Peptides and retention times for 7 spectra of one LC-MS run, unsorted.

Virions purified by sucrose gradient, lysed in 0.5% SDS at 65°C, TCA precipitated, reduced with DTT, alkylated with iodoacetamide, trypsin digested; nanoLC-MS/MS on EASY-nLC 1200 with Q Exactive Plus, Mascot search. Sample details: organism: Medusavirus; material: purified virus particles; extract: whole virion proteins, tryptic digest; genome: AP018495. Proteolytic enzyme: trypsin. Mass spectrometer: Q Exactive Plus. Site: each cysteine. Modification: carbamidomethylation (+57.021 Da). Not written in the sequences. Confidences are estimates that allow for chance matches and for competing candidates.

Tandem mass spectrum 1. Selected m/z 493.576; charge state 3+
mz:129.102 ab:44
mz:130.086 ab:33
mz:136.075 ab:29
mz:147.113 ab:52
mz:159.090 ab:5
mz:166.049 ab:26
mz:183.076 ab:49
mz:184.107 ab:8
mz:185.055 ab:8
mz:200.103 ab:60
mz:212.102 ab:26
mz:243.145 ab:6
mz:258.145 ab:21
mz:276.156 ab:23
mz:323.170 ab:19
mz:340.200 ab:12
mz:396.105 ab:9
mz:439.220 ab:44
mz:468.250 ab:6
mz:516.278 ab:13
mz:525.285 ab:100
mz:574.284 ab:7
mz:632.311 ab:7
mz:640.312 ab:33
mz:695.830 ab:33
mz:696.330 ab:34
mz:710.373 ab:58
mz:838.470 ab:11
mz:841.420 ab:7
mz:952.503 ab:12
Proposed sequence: AQDDPNKGTIYEK (0.99)
Assignments: 129.102 -> y1-H2O, 130.086 -> y1-NH3, 136.075 -> imm(Y), 147.113 -> y1, 183.076 -> b2-NH3, 184.107 -> internal PN-CO, 200.103 -> b2, 212.102 -> internal PN, 243.145 -> internal NK, 258.145 -> y2-H2O, 276.156 -> y2, 340.200 -> internal PNK, 439.220 -> y3, 468.250 -> y8-NH3++, 516.278 -> y9-H2O++, 525.285 -> y9++, 574.284 -> y10-NH3++, 640.312 -> y11++, 695.830 -> y12-NH3++, 696.330 -> y12-NH3++ M+1, 710.373 -> y6, 838.470 -> y7, 952.503 -> y8
RT (min): 15.4

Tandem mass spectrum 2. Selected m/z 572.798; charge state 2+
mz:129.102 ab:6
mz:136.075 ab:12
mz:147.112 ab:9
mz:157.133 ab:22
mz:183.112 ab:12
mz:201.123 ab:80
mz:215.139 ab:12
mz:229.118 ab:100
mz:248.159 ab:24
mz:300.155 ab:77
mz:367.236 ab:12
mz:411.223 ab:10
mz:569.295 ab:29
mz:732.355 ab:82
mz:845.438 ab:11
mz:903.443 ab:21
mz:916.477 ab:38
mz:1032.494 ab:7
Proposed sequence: LDAIYGTYTK (0.99)
Assignments: 129.102 -> y1-H2O, 136.075 -> imm(Y), 147.112 -> y1, 201.123 -> a2, 229.118 -> b2, 248.159 -> y2, 300.155 -> b3, 411.223 -> y3, 569.295 -> y5, 732.355 -> y6, 845.438 -> y7, 916.477 -> y8
RT (min): 41.5

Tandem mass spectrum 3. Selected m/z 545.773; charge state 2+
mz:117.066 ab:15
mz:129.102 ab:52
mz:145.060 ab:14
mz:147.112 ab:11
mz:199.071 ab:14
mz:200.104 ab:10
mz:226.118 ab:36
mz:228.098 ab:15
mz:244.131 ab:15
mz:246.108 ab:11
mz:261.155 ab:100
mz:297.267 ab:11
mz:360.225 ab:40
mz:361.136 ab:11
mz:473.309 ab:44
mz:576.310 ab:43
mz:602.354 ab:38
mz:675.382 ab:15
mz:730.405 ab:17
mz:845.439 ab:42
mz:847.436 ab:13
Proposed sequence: SGTDQELVNK (0.99)
Assignments: 117.066 -> a2, 129.102 -> y1-H2O, 145.060 -> b2, 147.112 -> y1, 228.098 -> b3-H2O, 244.131 -> y2-NH3, 246.108 -> b3, 261.155 -> y2, 360.225 -> y3, 361.136 -> b4, 473.309 -> y4, 602.354 -> y5, 730.405 -> y6, 845.439 -> y7
RT (min): 15.0

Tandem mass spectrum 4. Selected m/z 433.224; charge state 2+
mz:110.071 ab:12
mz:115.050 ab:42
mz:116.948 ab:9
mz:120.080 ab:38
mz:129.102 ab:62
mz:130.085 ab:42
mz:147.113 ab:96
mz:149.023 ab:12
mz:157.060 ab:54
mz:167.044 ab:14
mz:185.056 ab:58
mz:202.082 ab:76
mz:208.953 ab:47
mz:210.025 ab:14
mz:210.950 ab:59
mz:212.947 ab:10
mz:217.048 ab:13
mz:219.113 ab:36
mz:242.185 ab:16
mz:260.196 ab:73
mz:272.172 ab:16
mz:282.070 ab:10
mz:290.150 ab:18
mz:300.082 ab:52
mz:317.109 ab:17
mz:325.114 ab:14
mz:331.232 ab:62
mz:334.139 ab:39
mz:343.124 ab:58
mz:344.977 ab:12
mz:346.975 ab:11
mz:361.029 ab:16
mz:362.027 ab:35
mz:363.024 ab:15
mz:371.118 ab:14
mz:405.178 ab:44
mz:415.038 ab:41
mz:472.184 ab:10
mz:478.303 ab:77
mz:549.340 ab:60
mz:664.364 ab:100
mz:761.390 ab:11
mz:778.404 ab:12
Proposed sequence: SNDAFALK (0.99)
Assignments: 120.080 -> imm(F), 129.102 -> y1-H2O, 130.085 -> y1-NH3, 147.113 -> y1, 185.056 -> b2-NH3, 202.082 -> b2, 219.113 -> internal AF, 242.185 -> y2-H2O, 260.196 -> y2, 290.150 -> internal AFA, 300.082 -> b3-NH3, 317.109 -> b3, 331.232 -> y3, 334.139 -> internal DAF, 371.118 -> b4-NH3, 405.178 -> internal DAFA, 478.303 -> y4, 549.340 -> y5, 664.364 -> y6, 761.390 -> y7-NH3, 778.404 -> y7
RT (min): 30.5

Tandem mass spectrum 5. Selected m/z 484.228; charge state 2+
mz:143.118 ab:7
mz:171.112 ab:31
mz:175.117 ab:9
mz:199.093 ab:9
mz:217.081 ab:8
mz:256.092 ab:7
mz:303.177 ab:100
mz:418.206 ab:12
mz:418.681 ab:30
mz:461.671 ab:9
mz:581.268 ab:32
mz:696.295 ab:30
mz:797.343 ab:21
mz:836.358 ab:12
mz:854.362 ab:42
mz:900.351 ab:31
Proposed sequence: LGTDYDQR (0.99)
Assignments: 143.118 -> a2, 171.112 -> b2, 175.117 -> y1, 217.081 -> internal TD, 303.177 -> y2, 418.206 -> y3, 418.681 -> y7-H2O++, 581.268 -> y4, 696.295 -> y5, 797.343 -> y6, 836.358 -> y7-H2O, 854.362 -> y7
RT (min): 17.7

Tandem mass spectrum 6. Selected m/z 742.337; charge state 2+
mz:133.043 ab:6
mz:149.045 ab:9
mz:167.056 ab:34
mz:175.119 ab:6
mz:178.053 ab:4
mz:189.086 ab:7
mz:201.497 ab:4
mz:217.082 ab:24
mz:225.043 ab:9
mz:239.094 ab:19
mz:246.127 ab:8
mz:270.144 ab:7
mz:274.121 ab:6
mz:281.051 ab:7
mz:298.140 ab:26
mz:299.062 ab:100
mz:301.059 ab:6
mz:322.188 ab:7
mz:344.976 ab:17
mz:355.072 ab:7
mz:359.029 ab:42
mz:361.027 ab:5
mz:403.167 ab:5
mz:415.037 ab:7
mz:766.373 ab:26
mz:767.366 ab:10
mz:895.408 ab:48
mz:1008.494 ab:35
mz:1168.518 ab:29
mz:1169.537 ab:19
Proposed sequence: DTVCLECGQVFR (0.99)
Assignments: 133.043 -> imm(C(cam)), 175.119 -> y1, 189.086 -> a2, 217.082 -> b2, 298.140 -> b3-H2O, 322.188 -> y2, 403.167 -> internal CLE, 766.373 -> y6, 895.408 -> y7, 1008.494 -> y8, 1168.518 -> y9
RT (min): 54.2

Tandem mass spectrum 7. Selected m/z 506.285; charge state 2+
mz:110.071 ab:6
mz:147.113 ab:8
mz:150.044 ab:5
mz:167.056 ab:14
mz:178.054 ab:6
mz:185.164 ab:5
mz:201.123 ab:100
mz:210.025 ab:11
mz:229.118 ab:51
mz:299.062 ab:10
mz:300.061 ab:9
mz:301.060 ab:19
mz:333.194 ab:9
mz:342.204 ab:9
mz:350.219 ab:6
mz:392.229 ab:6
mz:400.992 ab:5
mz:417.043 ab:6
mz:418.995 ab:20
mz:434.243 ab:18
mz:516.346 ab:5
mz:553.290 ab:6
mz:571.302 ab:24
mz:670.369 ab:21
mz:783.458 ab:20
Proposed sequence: DLLVHTWK (0.99)
Assignments: 110.071 -> imm(H), 147.113 -> y1, 201.123 -> a2, 229.118 -> b2, 333.194 -> y2, 342.204 -> b3, 350.219 -> internal LVH, 392.229 -> y6++, 434.243 -> y3, 553.290 -> y4-H2O, 571.302 -> y4, 670.369 -> y5, 783.458 -> y6
RT (min): 44.4